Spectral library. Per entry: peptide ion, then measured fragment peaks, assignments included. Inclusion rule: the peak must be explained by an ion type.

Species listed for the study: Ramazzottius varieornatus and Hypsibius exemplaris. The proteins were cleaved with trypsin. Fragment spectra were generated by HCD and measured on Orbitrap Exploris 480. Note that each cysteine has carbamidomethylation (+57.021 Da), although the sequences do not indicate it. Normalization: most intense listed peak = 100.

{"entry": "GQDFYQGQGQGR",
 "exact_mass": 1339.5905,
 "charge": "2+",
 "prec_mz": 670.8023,
 "peakList": [[169.061,35,"b2-17"],[175.119,16,"y1"],[186.087,62,"b2"],[232.141,32,"y2"],[284.089,39,"b3-17"],[301.115,81,"b3"],[417.222,35,"y4"],[602.302,100,"y6"],[730.358,56,"y7"]]}
Certainty: 99%